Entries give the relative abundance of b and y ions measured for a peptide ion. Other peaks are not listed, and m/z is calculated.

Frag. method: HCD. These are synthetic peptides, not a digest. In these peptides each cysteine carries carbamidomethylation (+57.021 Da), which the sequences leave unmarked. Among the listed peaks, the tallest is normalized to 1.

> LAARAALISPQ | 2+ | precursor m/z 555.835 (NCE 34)
- 147.076 (0.19) y(1)
- 244.129 (1.00) y(2)
- 331.161 (0.17) y(3)
- 412.267 (0.02) b(4)
- 554.341 (0.03) b(6)
- 667.425 (0.10) b(7)
- 780.509 (0.12) b(8)
- 867.541 (0.20) b(9)

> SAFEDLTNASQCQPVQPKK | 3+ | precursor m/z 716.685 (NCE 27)
- 147.113 (0.10) y(1)
- 159.076 (0.24) b(2)
- 306.145 (0.14) b(3)
- 348.724 (0.04) y(6)^2
- 372.261 (0.43) y(3)
- 435.187 (0.04) b(4)
- 500.319 (0.07) y(4)
- 550.214 (0.04) b(5)
- 600.314 (0.07) y(10)^2
- 635.832 (0.09) y(11)^2
- 663.298 (0.04) b(6)
- 692.854 (0.26) y(12)^2
- 696.440 (0.37) y(6)
- 743.378 (0.55) y(13)^2
- 799.920 (0.33) y(14)^2
- 857.433 (1.00) y(15)^2
- 921.954 (0.95) y(16)^2
- 984.530 (0.11) y(8)
- 995.489 (0.73) y(17)^2
- 1112.588 (0.09) y(9)
- 1199.620 (0.14) y(10)
- 1270.657 (0.08) y(11)
- 1384.700 (0.07) y(12)

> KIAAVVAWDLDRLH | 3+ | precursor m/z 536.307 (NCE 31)
- 156.077 (0.69) y(1)
- 213.135 (0.11) y(3)^2
- 242.186 (0.11) b(2)
- 269.161 (0.08) y(2)
- 291.702 (0.03) b(6)^2
- 313.223 (0.14) b(3)
- 327.190 (0.21) y(5)^2
- 384.261 (0.14) b(4)
- 384.704 (0.16) y(6)^2
- 425.262 (0.19) y(3)
- 477.743 (0.38) y(7)^2
- 483.329 (0.45) b(5)
- 513.262 (0.25) y(8)^2
- 540.289 (0.36) y(4)
- 562.796 (0.24) y(9)^2
- 582.397 (0.38) b(6)
- 612.330 (0.12) y(10)^2
- 647.849 (0.14) y(11)^2
- 653.373 (0.38) y(5)
- 653.434 (0.24) b(7)
- 669.880 (0.11) b(12)^2
- 683.367 (0.56) y(12)^2
- 726.422 (0.08) b(13)^2
- 739.909 (0.20) y(13)^2
- 768.400 (1.00) y(6)
- 839.514 (0.03) b(8)
- 954.479 (0.63) y(7)
- 1025.516 (0.49) y(8)
- 1124.585 (0.19) y(9)
- 1182.652 (0.03) b(11)
- 1223.653 (0.03) y(10)
- 1294.690 (0.01) y(11)

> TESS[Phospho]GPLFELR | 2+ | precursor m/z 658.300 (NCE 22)
- 175.119 (0.18) y(1)
- 231.098 (0.89) b(2)
- 288.203 (0.57) y(2)
- 387.729 (0.22) y(6)^2
- 417.246 (0.59) y(3)
- 564.314 (0.86) y(4)
- 752.286 (0.16) b(7)
- 774.451 (0.90) y(6)
- 831.472 (0.88) y(7)
- 1085.503 (1.00) y(9)

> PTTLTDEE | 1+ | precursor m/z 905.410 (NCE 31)
- 199.108 (0.34) b(2)
- 300.155 (1.00) b(3)
- 413.239 (0.34) b(4)
- 514.287 (0.15) b(5)
- 629.314 (0.58) b(6)
- 707.309 (0.15) y(6)

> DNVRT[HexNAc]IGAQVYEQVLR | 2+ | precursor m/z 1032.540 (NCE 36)
- 175.119 (0.36) y(1)
- 230.077 (0.13) b(2)
- 288.203 (0.02) y(2)
- 329.146 (0.02) b(3)
- 387.271 (0.02) y(3)
- 485.247 (0.11) b(4)
- 515.330 (0.24) y(4)
- 644.373 (0.02) y(5)
- 807.436 (0.08) y(6)
- 868.471 (0.02) y(13)^2
- 906.504 (0.05) y(7)
- 918.005 (0.05) y(14)^2
- 975.026 (1.00) y(15)^2
- 1034.563 (0.06) y(8)
- 1105.600 (0.03) y(9)
- 1158.575 (0.02) b(9)
- 1162.621 (0.26) y(10)
- 1275.706 (0.11) y(11)
- 1549.749 (0.06) b(12)
- 1579.833 (0.02) y(12)